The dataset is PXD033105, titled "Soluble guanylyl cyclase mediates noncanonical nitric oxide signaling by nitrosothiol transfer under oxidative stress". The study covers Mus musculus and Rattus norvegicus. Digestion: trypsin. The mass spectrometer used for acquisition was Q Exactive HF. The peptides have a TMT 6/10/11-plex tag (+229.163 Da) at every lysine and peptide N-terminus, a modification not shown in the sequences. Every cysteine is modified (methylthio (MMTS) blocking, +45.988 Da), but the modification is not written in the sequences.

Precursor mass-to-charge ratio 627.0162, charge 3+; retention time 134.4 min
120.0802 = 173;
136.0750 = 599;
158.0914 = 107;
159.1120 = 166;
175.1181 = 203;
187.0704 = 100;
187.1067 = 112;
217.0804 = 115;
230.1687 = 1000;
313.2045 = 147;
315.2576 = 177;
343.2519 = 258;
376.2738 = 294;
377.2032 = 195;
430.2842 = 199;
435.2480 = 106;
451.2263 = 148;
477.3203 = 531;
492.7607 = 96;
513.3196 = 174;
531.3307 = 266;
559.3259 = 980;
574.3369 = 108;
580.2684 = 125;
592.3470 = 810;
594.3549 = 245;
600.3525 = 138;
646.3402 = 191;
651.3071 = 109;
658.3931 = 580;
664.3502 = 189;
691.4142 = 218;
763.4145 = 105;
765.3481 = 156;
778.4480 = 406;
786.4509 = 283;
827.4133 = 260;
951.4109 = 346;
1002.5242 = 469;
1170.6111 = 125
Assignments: 376.27 = y1; 477.32 = y2; 592.35 = y3; 691.41 = y4; 778.45 = y5; 343.25 = b1; 430.28 = b2; 559.33 = b3; 658.39 = b4; 786.45 = b5; 1002.52 = b7; 574.34 = y3-H2O; 1170.61 = b9-H2O; 315.26 = a1; 531.33 = a3; 159.11 = int VS-CO; 187.11 = int VS; 217.08 = int SE; 230.17 = tag ion
Top candidate: ISEVQTDVSVDTK
Conf.: near certain, 99%
Elemental formula: C75[13C]8H141N17[15N]2O29
Theoretical neutral mass: 1878.0352 Da
Error: -4.5 ppm
Protein: Twinfilin-1 (Twf1, Q5RJR2)
Location: 159-171
Neutral mass: 1878.027 Da
Residues the ladder does not order: T6-D7
Looks chimeric with: M[+15.9949]ISSYVGENAEFER, 3+, precursor 626.30. Ions: 175.12 = y1; 451.23 = y3; 580.27 = y4; 651.31 = y5; 664.35 = b4; 765.35 = y6; 827.41 = b5; 951.41 = y8